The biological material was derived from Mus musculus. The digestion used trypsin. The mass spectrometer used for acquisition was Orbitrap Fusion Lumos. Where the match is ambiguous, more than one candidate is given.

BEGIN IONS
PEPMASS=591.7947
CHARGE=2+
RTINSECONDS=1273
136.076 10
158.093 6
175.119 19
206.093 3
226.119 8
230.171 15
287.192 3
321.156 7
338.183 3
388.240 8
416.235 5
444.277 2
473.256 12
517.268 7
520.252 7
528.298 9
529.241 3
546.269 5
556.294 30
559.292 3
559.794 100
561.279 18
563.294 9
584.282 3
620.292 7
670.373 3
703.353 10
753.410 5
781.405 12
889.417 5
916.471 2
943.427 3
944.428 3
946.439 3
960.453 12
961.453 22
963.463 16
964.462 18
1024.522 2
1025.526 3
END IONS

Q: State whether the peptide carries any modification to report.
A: Yes, the following: a TMT 6/10/11-plex tag on the N-terminus and oxidation on M4.

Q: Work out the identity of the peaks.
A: 175.119: y1 | 338.183: y2 | 563.294: y4 | 287.192: b1 | 416.235: b2 | 473.256: b3 | 620.292: b4 | 158.093: y1-NH3 | 321.156: y2-NH3 | 546.269: y4-NH3 | 703.353: y6-CH4SO | 556.294: b4-CH4SO | 781.405: b6-CH4SO | 388.240: a2 | 559.794: parent-CH4SO^2 | 136.076: Y immonium | 230.171: intact tag

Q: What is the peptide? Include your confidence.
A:
1. (tmt)-GEGM(ox)PQYR, 99%

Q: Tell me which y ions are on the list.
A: y1, y2 and y4.

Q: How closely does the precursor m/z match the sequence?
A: Using the theoretical m/z of 591.7924, one obtains an error of +3.9 ppm.